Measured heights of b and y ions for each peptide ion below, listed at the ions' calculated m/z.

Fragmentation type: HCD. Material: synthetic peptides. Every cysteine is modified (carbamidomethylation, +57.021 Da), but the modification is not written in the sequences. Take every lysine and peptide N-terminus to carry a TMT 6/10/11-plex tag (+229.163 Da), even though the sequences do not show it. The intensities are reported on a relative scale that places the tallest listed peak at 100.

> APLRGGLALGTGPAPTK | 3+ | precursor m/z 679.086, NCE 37
287.6917 25 y3(2+)
301.2073 26 b1
323.2103 3 y4(2+)
334.2263 2 b4(2+)
362.7370 1 b5(2+)
376.2757 48 y1
391.2477 2 b6(2+)
398.2601 2 b2
447.7898 4 b7(2+)
477.3234 29 y2
483.3083 10 b8(2+)
511.3441 7 b3
539.8503 6 b9(2+)
568.3611 12 b10(2+)
574.3762 100 y3
618.8849 11 b11(2+)
645.4133 22 y4
647.3956 29 b12(2+)
667.4453 3 b4
695.9221 7 b13(2+)
724.4667 2 b5
731.4406 9 b14(2+)
742.4661 13 y5
781.4882 2 b6
799.4875 13 y6
868.0250 5 y16(2+)
894.5723 5 b7
900.5352 3 y7
957.5566 7 y8
965.6094 9 b8
1070.6407 3 y9
1078.6935 4 b9
1135.7148 7 b10
1141.6779 1 y10
1236.7626 3 b11
1293.7841 13 b12
1461.8739 2 b14

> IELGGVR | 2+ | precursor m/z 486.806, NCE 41
175.1190 100 y1
331.2088 10 y3
343.2543 21 b1
388.2303 8 y4
472.2969 49 b2
501.3144 32 y5
585.3809 16 b3
630.3569 16 y6
642.4024 28 b4
699.4238 68 b5

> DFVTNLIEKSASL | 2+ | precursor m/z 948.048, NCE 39
345.1971 100 b1
492.2656 77 b2
591.3340 44 b3
692.3817 19 b4
734.4610 31 y5
759.9503 24 b9(2+)
803.4662 20 b10(2+)
806.4246 54 b5
838.9848 16 b11(2+)
863.5035 34 y6
919.5087 54 b6
976.5876 13 y7
1032.5928 27 b7
1089.6716 11 y8
1161.6353 19 b8
1304.7623 16 y10

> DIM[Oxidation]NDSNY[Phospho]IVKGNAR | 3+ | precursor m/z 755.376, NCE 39
175.1190 54 y1
246.1561 18 y2
345.1971 100 b1
360.1990 7 y3
387.7428 17 y5(2+)
417.2205 51 y4
437.2770 17 y6(2+)
458.2812 45 b2
493.8191 12 y7(2+)
605.3166 12 b3
615.3339 9 y8(2+)
672.3553 15 y9(2+)
715.8713 72 y10(2+)
719.3596 6 b4
773.3848 6 y11(2+)
774.4783 12 y5
830.4063 6 y12(2+)
834.3865 10 b5
873.5468 13 y6
986.6309 3 y7
1035.4614 4 b7
1045.5051 3 b14(2+)
1229.6605 2 y8

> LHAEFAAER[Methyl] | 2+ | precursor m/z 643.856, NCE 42
189.1346 100 y1
318.1772 3 y2
340.7001 46 b4(2+)
343.2543 54 b1
389.2143 5 y3
414.2343 28 b5(2+)
449.7528 9 b6(2+)
460.2514 6 y4
472.7329 7 y8(2+)
480.3132 35 b2
551.3503 14 b3
607.3198 26 y5
680.3929 30 b4
736.3624 14 y6
807.3995 31 y7
827.4613 15 b5
898.4984 10 b6
944.4584 25 y8
969.5355 4 b7
1098.5781 3 b8

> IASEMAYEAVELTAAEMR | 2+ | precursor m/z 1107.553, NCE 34
175.1190 18 y1
306.1594 48 y2
343.2543 100 b1
414.2914 48 b2
501.3234 26 b3
630.3660 65 b4
678.3239 17 y6
761.4065 46 b5
791.4080 19 y7
832.4436 47 b6
920.4506 30 y8
995.5070 24 b7
1019.5190 24 y9
1090.5562 36 y10
1124.5496 39 b8
1294.6550 31 b10
1382.6620 39 y12
1453.6991 35 y13
1584.7396 26 y14

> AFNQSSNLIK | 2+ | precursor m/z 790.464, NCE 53
301.2073 100 b1
376.2757 32 y1
448.2757 32 b2
489.3598 8 y2
562.3187 24 b3
602.4438 2 y3
690.3773 10 b4
777.4092 5 b5
864.4413 2 b6
978.4843 3 b7

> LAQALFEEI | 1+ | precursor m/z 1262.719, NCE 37
343.2543 53 b1
414.2914 55 b2
542.3500 100 b3
613.3871 82 b4
726.4711 38 b5
873.5396 11 b6
1002.5822 9 b7
1131.6248 3 b8